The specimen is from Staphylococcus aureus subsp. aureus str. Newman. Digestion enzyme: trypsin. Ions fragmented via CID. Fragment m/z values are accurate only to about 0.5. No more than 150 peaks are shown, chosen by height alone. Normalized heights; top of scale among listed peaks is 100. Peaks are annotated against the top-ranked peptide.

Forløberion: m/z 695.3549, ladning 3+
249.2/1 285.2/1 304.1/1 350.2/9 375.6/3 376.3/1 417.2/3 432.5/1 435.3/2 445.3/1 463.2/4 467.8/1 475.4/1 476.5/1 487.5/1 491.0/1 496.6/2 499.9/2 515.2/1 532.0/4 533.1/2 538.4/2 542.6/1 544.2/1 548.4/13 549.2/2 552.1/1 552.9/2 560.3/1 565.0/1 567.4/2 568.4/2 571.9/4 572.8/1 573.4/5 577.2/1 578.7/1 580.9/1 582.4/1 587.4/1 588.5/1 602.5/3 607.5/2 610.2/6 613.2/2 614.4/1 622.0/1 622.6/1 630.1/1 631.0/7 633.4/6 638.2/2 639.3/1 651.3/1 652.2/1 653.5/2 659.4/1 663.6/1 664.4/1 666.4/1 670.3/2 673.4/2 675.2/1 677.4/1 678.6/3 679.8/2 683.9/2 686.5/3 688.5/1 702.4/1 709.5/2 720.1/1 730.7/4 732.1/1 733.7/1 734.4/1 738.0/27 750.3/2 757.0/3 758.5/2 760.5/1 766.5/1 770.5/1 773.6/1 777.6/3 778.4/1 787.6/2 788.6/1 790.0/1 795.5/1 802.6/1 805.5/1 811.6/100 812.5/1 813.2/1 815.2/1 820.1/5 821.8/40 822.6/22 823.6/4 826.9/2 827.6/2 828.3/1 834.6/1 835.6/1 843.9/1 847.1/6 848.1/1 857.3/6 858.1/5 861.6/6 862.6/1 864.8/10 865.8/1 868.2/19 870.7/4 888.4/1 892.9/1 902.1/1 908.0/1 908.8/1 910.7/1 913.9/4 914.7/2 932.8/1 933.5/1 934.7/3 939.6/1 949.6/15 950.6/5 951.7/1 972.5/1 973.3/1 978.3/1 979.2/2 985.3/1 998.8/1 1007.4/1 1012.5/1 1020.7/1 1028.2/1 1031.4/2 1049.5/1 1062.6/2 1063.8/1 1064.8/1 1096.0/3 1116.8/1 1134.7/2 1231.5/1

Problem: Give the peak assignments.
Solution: 538.4 [y4]; 861.6 [y7]; 631.0 [y10 2+]; 738.0 [y12 2+]; 811.6 [y13 2+]; 868.2 [y14 2+]; 949.6 [y15 2+]; 350.2 [b3]; 463.2 [b4]; 610.2 [b5]; 709.5 [b6]; 862.6 [y7 isotope]

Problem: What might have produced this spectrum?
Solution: ADYIFVDDFHPLIYTVR (secure)